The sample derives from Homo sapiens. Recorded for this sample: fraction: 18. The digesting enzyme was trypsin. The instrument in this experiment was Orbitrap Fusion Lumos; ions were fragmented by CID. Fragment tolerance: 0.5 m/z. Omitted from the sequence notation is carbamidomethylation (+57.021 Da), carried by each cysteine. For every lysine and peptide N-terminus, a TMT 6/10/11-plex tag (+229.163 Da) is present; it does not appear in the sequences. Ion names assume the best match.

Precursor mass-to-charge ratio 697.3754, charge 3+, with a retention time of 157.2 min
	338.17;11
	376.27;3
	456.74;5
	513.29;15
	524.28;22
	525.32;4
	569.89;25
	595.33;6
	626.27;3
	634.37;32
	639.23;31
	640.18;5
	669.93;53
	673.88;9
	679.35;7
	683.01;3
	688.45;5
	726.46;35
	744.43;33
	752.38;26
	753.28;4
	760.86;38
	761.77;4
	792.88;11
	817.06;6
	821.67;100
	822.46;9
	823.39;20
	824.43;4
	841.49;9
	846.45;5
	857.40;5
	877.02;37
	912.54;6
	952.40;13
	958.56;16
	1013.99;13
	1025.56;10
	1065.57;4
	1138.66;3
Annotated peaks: 338.17 y2 | 456.74 b7++ | 513.29 b3-H2O or b8++ | 524.28 y4 | 525.32 y4 13C | 569.89 b9++ | 634.37 b10++ | 639.23 y5 | 640.18 y5 13C | 669.93 b11++ | 673.88 y12++ | 726.46 b12++ or b5-H2O | 744.43 b5 | 752.38 y6 | 753.28 y6 13C | 823.39 y7 | 841.49 b6 | 857.40 y16++ | 877.02 b15++ | 912.54 b7 | 952.40 y8 | 958.56 b16++ | 1025.56 b8 | 1065.57 y9 | 1138.66 b9
Candidate: FGPNVPALLEAIDDAYR (confident)
PTMs: only the fixed ones; Molecular formula: C93[13C]4H149N22[15N]O28; Theoretical neutral mass: 2089.1047 Da; Mass error: -0.2 ppm; Matched intensity: 66%; Cleavages seen: 12 of 16; Source protein: Structural maintenance of chromosomes protein 6 (SMC6, Q96SB8); Measured neutral mass: 2089.104 Da; Order not shown by the fragments: G2-V5, D14-A15